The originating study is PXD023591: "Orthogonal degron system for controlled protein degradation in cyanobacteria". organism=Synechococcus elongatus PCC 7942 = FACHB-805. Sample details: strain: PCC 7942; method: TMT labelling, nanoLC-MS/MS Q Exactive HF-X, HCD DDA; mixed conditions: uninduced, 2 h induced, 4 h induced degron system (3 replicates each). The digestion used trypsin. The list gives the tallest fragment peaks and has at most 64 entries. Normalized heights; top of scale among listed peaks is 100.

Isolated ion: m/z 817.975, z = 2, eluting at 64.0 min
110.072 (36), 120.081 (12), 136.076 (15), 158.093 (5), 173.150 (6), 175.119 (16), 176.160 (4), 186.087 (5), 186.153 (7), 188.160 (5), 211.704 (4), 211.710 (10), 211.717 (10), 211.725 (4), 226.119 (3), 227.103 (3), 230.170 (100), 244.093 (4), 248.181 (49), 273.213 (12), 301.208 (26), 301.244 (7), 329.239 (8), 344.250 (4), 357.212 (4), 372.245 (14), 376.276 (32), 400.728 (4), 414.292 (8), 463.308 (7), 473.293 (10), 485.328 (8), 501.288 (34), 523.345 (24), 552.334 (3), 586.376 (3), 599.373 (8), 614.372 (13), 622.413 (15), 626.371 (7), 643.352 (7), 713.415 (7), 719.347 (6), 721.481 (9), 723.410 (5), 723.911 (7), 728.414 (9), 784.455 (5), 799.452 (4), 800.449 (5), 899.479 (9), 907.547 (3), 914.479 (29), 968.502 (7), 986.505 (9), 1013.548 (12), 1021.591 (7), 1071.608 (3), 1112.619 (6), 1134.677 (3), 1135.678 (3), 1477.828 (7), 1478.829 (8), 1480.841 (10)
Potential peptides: {"(tmt)-AAEINADVVFK(tmt)": "near certain, 99%"}
Calculated monoisotopic mass: 1633.9445 Da | Explained intensity: 53% | Cleavages seen: 10 of 10 | Protein match: Uridylate kinase (pyrH, Q31QY1) | Position in protein: 147-157 | Species: Synechococcus elongatus | Order not fixed by the main ion series: none
Fragment ions: 376.276 (y(1) +K(tmt)); 523.345 (y(2) +F); 622.413 (y(3) +V); 721.481 (y(4) +V); 907.547 (y(6) +AD); 1021.591 (y(7) +N); 1134.677 (y(8) +I); 301.208 (b(1) +(tmt)-A); 372.245 (b(2) +A); 501.288 (b(3) +E); 614.372 (b(4) +I); 728.414 (b(5) +N); 799.452 (b(6) +A); 914.479 (b(7) +D); 1013.548 (b(8) +V); 1112.619 (b(9) +V); 273.213 (a(1)); 344.250 (a(2)); 473.293 (a(3)); 586.376 (a(4)); 120.081 (F immonium); 230.170 (whole tag); 1135.678 (y(8) iso1)